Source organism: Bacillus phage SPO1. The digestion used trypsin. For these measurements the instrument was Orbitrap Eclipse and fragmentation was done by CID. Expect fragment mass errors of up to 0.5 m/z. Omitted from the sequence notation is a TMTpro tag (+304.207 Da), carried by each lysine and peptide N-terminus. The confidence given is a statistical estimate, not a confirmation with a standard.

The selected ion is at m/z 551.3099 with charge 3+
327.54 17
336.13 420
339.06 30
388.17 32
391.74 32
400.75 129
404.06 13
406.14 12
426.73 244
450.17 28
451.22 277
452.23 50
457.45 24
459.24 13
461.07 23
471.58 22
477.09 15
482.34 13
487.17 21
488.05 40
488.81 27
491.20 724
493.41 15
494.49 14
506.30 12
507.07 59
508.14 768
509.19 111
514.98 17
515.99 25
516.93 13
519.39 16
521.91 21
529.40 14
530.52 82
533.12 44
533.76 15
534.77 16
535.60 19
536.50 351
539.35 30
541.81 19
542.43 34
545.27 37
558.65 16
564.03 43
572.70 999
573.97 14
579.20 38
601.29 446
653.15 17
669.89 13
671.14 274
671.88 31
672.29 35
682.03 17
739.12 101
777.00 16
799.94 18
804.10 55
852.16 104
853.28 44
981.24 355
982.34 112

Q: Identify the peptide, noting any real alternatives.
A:
1. VDYGLEYGK 99%

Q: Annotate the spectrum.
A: 336.13 is y3++, 400.75 is y4++, 426.73 is b5++, 451.22 is y1, 452.23 is y1 13C, 491.20 is b6++, 508.14 is y2, 509.19 is y2 13C, 572.70 is b7++, 601.29 is b8++, 671.14 is y3, 739.12 is b4, 852.16 is b5, 853.28 is b5 13C, 981.24 is b6, 982.34 is b6 13C

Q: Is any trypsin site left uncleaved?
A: Missed sites: 0.

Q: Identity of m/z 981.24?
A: Peak at m/z 981.24, assigned b6: the first 6 residues (VDYGLE), charge 1+.

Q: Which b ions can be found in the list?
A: b4, b5, b6, b7 and b8.

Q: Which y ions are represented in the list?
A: y1, y2, y3 and y4.